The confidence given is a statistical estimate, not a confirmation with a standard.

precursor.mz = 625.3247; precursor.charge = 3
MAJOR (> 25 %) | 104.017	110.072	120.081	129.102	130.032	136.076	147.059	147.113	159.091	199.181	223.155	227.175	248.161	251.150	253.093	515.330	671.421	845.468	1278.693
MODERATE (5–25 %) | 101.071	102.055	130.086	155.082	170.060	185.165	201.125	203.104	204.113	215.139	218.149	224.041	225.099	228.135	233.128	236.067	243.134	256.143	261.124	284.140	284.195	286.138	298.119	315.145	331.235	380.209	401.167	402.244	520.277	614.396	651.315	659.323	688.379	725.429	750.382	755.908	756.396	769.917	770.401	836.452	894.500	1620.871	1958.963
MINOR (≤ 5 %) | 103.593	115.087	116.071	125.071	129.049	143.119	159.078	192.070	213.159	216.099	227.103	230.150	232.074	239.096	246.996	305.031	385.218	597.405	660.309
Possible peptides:
1. KMYDIVTEGTYEIIAK - uncertain
2. KMYDIVTEGTYELIAK - uncertain
Neutral mass: 1872.952 Da
Fragment ions under the best match: 147.113 y1, 218.149 y2, 331.235 y3, 894.500 y8, 651.315 b5, 750.382 b6, 129.102 y1-H2O, 130.086 y1-NH3, 201.125 y2-NH3, 203.104 b3-H2O 2+, 102.055 imm E, 136.076 imm Y

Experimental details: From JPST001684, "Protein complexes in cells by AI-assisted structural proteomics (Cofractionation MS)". The origin of the sample is Bacillus subtilis subsp. subtilis str. 168. Conditions of this sample: strain: 168. The peptides come from proteins digested with trypsin. Recorded on Q Exactive.